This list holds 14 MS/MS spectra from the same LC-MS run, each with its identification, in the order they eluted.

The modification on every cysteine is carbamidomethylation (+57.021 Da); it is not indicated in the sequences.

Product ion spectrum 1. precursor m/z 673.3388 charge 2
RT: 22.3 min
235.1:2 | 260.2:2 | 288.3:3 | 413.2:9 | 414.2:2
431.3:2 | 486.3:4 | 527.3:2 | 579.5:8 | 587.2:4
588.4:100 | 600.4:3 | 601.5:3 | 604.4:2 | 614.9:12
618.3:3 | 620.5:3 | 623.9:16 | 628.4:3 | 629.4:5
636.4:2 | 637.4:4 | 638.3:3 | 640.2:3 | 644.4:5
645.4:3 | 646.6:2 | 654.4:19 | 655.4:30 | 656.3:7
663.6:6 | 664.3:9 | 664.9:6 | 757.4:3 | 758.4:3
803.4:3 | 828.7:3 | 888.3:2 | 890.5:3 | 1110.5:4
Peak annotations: 288.3 (y2 +LR), 618.3 (y5 +SQD), 803.4 (y7 +GQ), 890.5 (y8 +S), 588.4 (y11^2+ +PTS), 623.9 (y12^2+ +A), 614.9 (y12-18^2+), 664.3 (p-18^2+)
Peptide call: VAPTSSGQSQDLR (99%)

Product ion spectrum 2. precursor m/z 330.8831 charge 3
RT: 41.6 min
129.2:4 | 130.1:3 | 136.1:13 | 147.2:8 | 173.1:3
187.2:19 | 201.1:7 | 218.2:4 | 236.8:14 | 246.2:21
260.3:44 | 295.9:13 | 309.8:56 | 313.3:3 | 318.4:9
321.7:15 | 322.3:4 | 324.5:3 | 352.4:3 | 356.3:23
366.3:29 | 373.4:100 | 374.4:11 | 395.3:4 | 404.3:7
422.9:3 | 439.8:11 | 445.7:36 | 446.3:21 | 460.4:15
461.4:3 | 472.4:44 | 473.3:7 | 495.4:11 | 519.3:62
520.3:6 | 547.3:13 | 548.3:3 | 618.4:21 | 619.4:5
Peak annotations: 147.2 (y1 +K), 260.3 (y2 +L), 373.4 (y3 +L), 187.2 (y3^2+), 472.4 (y4 +V), 236.8 (y4^2+), 318.4 (y5^2+ +Y), 356.3 (b3 +KQV), 519.3 (b4 +Y), 618.4 (b5 +V), 309.8 (b5^2+), 366.3 (b6^2+ +L), 136.1 (immonium Y), 374.4 (y3 M+1), 473.3 (y4 M+1), 520.3 (b4 M+1), 619.4 (b5 M+1)
Peptide call: KQVYVLLK (99%)

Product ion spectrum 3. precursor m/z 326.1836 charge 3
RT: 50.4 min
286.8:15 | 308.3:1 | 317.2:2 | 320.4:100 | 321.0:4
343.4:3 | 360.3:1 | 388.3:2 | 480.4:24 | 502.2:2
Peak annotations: 286.8 (y4^2+), 343.4 (y5^2+ +I), 388.3 (b3-17), 320.4 (p-18^3+)
Peptide call: QYIFIHR (90%)

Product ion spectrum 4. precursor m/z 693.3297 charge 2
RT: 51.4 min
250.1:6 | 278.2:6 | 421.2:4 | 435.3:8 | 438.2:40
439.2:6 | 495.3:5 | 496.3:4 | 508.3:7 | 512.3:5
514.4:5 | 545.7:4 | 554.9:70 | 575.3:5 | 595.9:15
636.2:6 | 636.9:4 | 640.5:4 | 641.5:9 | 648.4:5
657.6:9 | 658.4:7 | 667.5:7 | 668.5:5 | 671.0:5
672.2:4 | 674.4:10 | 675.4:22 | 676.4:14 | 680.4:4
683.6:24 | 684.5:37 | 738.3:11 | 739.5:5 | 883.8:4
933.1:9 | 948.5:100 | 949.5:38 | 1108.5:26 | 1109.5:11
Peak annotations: 575.3 (y6), 738.3 (y7 +Y), 948.5 (y9 +PI), 1108.5 (y10 +C), 554.9 (y10^2+), 636.2 (y11^2+ +Y), 278.2 (b2 +NY), 438.2 (b3 +C), 648.4 (b5 +PI), 421.2 (b3-17), 250.1 (a2), 684.5 (p-18^2+), 439.2 (b3 M+1), 739.5 (y7 M+1), 949.5 (y9 M+1), 1109.5 (y10 M+1)
Peptide call: NYCPIYNTAAAK (90%)

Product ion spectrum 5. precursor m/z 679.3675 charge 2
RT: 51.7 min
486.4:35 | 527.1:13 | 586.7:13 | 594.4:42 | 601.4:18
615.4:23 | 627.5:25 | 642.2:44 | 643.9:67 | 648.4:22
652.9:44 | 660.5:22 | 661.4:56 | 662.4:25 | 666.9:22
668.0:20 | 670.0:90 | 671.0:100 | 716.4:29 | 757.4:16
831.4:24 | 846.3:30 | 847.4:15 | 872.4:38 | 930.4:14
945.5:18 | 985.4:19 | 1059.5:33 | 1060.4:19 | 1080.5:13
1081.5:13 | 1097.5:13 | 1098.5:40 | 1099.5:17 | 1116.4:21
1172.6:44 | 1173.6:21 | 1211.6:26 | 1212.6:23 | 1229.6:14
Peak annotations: 486.4 (y4), 601.4 (y5 +D), 716.4 (y6 +D), 831.4 (y7 +D), 945.5 (y8 +N), 1059.5 (y9 +N), 1172.6 (y10 +L), 527.1 (b5), 642.2 (b6 +D), 757.4 (b7 +D), 872.4 (b8 +D), 985.4 (b9 +I), 1098.5 (b10 +L), 1211.6 (b11 +I), 1080.5 (b10-18), 1081.5 (b10-17), 670.0 (p-18^2+), 1060.4 (y9 M+1), 1099.5 (b10 M+1), 1173.6 (y10 M+1), 1212.6 (b11 M+1)
Peptide call: GKLNNDDDILIK (99%)

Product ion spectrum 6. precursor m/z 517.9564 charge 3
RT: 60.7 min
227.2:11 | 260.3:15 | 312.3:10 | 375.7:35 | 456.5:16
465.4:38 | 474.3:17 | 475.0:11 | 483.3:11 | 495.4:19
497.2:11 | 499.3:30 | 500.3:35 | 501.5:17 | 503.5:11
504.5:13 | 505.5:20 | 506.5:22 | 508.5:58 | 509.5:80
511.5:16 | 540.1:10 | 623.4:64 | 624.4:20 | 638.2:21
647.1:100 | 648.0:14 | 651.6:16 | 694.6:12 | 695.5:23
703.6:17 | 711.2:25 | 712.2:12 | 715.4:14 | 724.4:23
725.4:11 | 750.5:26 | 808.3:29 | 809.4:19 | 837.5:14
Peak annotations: 623.4 (y5), 312.3 (y5^2+), 724.4 (y6 +T), 837.5 (y7 +I), 483.3 (y8^2+ +Q), 540.1 (y9^2+ +L), 711.2 (y12^2+ +KDV), 474.3 (b4), 715.4 (b6 +LQ), 465.4 (b8^2+ +IT), 703.6 (b12^2+), 694.6 (b12-18^2+), 260.3 (y2 or b2), 647.1 (y11^2+ or b11^2+), 624.4 (y5 M+1), 725.4 (y6 M+1)
Peptide call: MKDVLQITPHEIK (99%)

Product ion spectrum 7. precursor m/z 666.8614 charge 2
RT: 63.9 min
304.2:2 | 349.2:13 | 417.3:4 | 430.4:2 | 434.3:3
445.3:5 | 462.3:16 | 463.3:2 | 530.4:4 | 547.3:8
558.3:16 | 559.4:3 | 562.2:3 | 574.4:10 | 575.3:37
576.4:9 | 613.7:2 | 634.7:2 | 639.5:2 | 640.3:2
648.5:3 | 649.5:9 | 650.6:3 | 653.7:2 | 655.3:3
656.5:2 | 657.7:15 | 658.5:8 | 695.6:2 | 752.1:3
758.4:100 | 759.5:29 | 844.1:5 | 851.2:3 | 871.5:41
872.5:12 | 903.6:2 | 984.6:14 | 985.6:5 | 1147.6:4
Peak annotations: 430.4 (y4), 758.4 (y8), 871.5 (y9 +L), 984.6 (y10 +I), 1147.6 (y11 +Y), 349.2 (b3 +ANY), 462.3 (b4 +I), 575.3 (b5 +L), 759.5 (b7 +PS), 903.6 (b9 +GS), 445.3 (b4-17), 558.3 (b5-17), 655.3 (b6-17), 434.3 (a4), 547.3 (a5), 574.4 (y6 or y11^2+), 657.7 (p-18^2+), 463.3 (b4 M+1), 559.4 (b5-17 M+1), 576.4 (b5 M+1), 872.5 (y9 M+1), 985.6 (y10 M+1)
Peptide call: ANYILPSGSSPVK (99%)

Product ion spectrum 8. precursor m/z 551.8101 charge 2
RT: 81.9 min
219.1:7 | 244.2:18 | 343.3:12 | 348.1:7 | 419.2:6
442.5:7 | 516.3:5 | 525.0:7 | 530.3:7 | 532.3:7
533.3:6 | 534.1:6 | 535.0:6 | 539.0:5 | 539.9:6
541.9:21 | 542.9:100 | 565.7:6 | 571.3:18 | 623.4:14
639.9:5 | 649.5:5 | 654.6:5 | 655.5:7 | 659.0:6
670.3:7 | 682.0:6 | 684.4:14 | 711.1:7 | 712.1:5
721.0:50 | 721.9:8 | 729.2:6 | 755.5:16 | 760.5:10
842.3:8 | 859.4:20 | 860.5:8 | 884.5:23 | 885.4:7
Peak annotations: 244.2 (y2 +PK), 343.3 (y3 +V), 571.3 (y5 +EV), 684.4 (y6 +L), 755.5 (y7 +A), 884.5 (y8 +E), 219.1 (b2 +FA), 348.1 (b3 +E), 419.2 (b4 +A), 532.3 (b5 +L), 760.5 (b7 +EV), 859.4 (b8 +V), 542.9 (p-18^2+), 860.5 (b8 M+1), 885.4 (y8 M+1)
Peptide call: FAEALEVVPK (99%)

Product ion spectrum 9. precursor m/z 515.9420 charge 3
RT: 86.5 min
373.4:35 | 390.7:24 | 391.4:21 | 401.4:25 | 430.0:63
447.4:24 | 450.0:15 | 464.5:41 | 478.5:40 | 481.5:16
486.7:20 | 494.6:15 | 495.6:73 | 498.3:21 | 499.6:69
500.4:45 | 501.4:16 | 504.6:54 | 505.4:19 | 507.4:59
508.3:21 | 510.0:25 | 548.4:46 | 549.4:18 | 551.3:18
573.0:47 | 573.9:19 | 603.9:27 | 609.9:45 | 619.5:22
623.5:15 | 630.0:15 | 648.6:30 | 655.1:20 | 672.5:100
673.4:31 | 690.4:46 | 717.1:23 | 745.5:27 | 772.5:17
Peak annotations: 401.4 (y3 +ILR), 548.4 (y4 +F), 619.5 (y5 +A), 648.6 (y10^2+), 717.1 (y11^2+ +H), 478.5 (y11^3+), 390.7 (b6^2+), 464.5 (b7^2+ +F), 499.6 (b8^2+ +A), 630.0 (b10^2+ +FI), 549.4 (y4 M+1)
Peptide call: IHREEDFAFILR (99%)

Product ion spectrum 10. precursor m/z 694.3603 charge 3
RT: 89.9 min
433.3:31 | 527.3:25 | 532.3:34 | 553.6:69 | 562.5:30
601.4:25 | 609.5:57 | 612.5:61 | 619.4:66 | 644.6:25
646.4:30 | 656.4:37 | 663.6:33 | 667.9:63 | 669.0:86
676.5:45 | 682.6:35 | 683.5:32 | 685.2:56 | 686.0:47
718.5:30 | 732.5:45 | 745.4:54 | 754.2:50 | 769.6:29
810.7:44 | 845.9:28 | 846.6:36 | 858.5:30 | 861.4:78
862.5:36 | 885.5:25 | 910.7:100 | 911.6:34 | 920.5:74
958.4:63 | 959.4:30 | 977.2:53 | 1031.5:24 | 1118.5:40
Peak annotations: 646.4 (y6), 745.4 (y7 +V), 858.5 (y8 +L), 562.5 (y10^2+ +QH), 676.5 (y12^2+ +ID), 920.5 (y16^2+), 977.2 (y17^2+ +L), 601.4 (b5), 958.4 (b8 +EID), 612.5 (b10^2+ +QH), 669.0 (b11^2+ +L), 718.5 (b12^2+ +V), 754.2 (b13^2+ +A), 810.7 (b14^2+ +I), 845.9 (b15^2+ +A), 910.7 (b16^2+ +E), 959.4 (b8 M+1)
Peptide call: KLTEEEIDQHLVAIAEKD (99%)

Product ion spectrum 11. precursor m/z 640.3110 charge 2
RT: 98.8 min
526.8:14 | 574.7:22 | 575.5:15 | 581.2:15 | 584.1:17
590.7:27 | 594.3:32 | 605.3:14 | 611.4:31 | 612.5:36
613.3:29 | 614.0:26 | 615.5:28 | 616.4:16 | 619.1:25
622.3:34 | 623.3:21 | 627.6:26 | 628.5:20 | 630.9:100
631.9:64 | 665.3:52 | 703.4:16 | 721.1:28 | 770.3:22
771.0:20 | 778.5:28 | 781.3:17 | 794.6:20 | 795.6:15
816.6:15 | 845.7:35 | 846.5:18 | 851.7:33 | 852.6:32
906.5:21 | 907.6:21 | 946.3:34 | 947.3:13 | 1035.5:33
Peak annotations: 594.3 (y5), 665.3 (y6 +A), 778.5 (y7 +L), 906.5 (y8 +Q), 1035.5 (y9 +E), 615.5 (b5)
Peptide call: LMEQLANMAMK (99%)

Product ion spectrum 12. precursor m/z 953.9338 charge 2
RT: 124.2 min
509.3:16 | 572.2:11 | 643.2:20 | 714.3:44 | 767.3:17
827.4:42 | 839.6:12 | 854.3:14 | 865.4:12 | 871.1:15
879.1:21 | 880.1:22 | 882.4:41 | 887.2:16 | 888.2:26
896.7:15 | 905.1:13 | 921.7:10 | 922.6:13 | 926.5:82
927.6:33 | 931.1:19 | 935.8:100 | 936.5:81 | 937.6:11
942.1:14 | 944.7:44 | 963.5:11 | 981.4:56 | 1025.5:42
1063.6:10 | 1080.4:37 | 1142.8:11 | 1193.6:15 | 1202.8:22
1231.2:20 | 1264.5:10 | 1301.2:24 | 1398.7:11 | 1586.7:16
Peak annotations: 767.3 (y7), 882.4 (y8 +D), 981.4 (y9 +V), 1080.4 (y10 +V), 1193.6 (y11 +L), 1264.5 (y12 +A), 572.2 (b5), 643.2 (b6 +A), 714.3 (b7 +A), 827.4 (b8 +L), 926.5 (b9 +V), 1025.5 (b10 +V), 865.4 (y8-17), 944.7 (p-18^2+), 927.6 (b9 M+1)
Peptide call: [Acetyl]-GDEDIAALVVDNGTGMCK (90%)

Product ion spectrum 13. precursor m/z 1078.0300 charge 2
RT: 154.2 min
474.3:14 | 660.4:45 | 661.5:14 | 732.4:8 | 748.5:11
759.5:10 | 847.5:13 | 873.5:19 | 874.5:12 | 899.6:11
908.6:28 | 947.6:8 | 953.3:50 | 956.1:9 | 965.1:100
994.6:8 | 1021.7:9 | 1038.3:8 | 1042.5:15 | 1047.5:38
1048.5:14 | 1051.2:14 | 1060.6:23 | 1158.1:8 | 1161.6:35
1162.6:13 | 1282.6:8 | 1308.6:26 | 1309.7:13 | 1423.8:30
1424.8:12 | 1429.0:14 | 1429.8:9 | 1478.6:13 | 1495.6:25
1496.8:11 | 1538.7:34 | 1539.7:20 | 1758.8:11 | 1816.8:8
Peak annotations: 994.6 (y8), 1423.8 (y13), 1047.5 (b10), 1161.6 (b12 +GG), 1538.7 (b15 +VYD), 732.4 (y6 or b7), 1048.5 (b10 M+1), 1162.6 (b12 M+1), 1424.8 (y13 M+1), 1539.7 (b15 M+1)
Peptide call: GIHGEHTESVGGVYDISNKR (90%)

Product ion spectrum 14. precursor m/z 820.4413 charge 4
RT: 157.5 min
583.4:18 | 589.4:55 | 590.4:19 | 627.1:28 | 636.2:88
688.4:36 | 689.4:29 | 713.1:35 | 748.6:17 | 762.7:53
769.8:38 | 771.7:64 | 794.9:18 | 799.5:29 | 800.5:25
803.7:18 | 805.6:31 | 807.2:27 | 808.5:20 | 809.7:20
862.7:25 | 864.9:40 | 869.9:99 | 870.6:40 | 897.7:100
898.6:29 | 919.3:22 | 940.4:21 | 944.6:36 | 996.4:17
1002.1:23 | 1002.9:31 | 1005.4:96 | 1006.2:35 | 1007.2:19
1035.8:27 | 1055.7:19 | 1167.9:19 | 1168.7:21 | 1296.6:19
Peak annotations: 589.4 (y5), 688.4 (y6 +V), 944.6 (y8 +QQ), 771.7 (y14^2+), 808.5 (b8), 713.1 (b13^2+), 769.8 (b14^2+ +L), 869.9 (b16^2+ +VT), 1005.4 (b19^2+ +GDV), 1296.6 (b24^2+), 799.5 (y7-17), 862.7 (y16-18^2+), 1055.7 (y9-17 or y28^3+), 590.4 (y5 M+1)
Peptide call: GGKEPLPEGLFWLLVTGDVPTQQQVEAITR (90%)

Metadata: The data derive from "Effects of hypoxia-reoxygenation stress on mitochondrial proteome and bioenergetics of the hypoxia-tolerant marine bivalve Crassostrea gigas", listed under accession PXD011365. This one is from Magallana gigas. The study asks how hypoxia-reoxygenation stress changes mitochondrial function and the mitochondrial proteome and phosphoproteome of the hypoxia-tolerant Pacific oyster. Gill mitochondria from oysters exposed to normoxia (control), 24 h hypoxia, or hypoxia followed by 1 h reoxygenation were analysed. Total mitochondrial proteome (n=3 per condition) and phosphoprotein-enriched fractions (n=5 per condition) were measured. Experimental condition: material: gill mitochondria; extract: phosphoprotein-enriched mitochondrial proteins. Digestion enzyme: trypsin. The fragments were produced by CID. MS2 resolution: low (0.5 m/z tolerance).